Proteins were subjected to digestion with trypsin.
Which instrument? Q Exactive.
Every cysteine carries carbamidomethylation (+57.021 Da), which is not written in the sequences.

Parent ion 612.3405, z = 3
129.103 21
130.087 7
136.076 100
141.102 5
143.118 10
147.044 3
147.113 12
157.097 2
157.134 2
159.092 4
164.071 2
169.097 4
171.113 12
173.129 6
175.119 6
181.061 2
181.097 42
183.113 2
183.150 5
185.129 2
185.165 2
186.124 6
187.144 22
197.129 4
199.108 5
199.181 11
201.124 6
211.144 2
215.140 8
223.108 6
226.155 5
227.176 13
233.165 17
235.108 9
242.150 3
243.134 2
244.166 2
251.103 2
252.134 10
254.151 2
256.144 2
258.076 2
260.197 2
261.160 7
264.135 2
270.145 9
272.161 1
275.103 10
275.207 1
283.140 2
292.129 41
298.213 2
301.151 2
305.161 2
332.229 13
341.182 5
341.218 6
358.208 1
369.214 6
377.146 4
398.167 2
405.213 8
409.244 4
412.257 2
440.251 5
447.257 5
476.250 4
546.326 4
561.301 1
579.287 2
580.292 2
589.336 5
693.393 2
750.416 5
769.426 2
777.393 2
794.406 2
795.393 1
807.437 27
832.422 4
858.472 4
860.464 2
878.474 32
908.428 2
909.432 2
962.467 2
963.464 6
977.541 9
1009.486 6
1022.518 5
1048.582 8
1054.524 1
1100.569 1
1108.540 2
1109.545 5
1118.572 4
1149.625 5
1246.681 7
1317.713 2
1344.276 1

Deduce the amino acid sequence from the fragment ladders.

For the precursor at m/z 612.3405 in charge state 3+, the neutral mass is 1834.000 Da.

Stepping through the y ions from the C-terminus, beginning from water plus a proton (19.018):
y1 147.113: +128.095 = K
y2 275.207: +128.094 = K
y3 332.229: +57.022 = G
y4 447.257: +115.028 = D
y5 546.326: +99.069 = V
y6 693.393: +147.067 = F
y7 750.416: +57.023 = G
y8 807.437: +57.021 = G
y9 878.474: +71.037 = A
y10 977.541: +99.067 = V
y11 1048.582: +71.041 = A
y12 1149.625: +101.043 = T
y13 1246.681: +97.056 = P
y14 1317.713: +71.032 = A
From the final y ion to the full peptide (MH+): 517.29 = a gap, left open

b series (read from the N-terminus; start 1.007, a proton):
b2 292.129: +291.122 = tentatively Q + Y, order unknown
b3 405.213: +113.084 = L/I
b5 589.336: +184.123 = tentatively A + L/I, order unknown
b ion 858.472: +269.136 = a gap, left open

Joining the ladders at b 405.213 and y 1317.713: 113.09 = L/I

Combined: [291.122 Da]LLAPTAVAGGFVDGKK. These steps give only the mass of each gap. I and L are not distinguished.

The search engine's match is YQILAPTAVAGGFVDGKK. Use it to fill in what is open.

291.122 = YQ (calculated 291.122)
Total: 1833.999 Da calculated, 1834.000 Da from the precursor.

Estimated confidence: 99%
Peaks accounted for:
y1	147.113
y2	275.207
y3	332.229
y4	447.257
y5	546.326
y6	693.393
y7	750.416
y8	807.437
y9	878.474
y10	977.541
y11	1048.582
y12	1149.625
y13	1246.681
y14	1317.713
b2	292.129
b3	405.213
b5	589.336
b8	858.472
y1-H2O	129.103
y1-NH3	130.087
y9-H2O	860.464
b2-NH3	275.103
b7-H2O	769.426
a2	264.135
internal AP-CO	141.102
internal AV-CO	143.118
internal LA-CO	157.134
internal AP	169.097
internal AV	171.113
internal PT-H2O	181.097
internal LA	185.129
internal GK	186.124
internal PT	199.108
internal IL-CO	199.181
internal IL	227.176
internal QI	242.150
internal APT-H2O	252.134
internal TAV-H2O	254.151
internal APT	270.145
internal TAV	272.161
internal ILA	298.213
internal DGK	301.151
internal APTA	341.182
internal PTAV	369.214
internal PTAVA	440.251
Imm-Y	136.076